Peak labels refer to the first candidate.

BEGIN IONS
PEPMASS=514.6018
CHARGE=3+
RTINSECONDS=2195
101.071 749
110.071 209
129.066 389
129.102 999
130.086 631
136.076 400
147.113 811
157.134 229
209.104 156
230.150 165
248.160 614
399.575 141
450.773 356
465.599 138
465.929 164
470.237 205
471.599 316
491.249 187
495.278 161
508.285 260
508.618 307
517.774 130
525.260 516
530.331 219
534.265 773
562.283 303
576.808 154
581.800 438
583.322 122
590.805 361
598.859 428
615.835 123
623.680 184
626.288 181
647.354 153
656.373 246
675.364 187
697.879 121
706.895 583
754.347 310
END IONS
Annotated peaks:
mz,ion
147.113,y(1) +K
491.249,y(4) +SQE
562.283,y(5) +A
675.364,y(6) +L
626.288,b(6)
754.347,b(7) +Q
129.102,y(1)-H2O
130.086,y(1)-NH3
101.071,imm(Q)
Putative IDs:
* PREDGAQLLASQEK (probable)
Molecular formula: C64H108N20O24 | Precursor error: -0.6 ppm | Matched intensity: 33% | Bond coverage: 6 of 13 | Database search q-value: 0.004 | Organism: Mus musculus | Residues whose order the peaks leave open: P1-A6, S11-E13

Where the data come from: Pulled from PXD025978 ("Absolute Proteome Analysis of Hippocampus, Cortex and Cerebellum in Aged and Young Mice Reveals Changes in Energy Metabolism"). Taxonomy: Mus musculus. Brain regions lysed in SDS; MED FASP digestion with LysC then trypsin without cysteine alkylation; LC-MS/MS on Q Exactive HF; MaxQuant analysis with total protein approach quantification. The sample: strain: C57BL/10J; extract: SDS lysate, MED FASP LysC and trypsin digest. Enzyme: trypsin. Instrument = Q Exactive HF; fragmentation = HCD.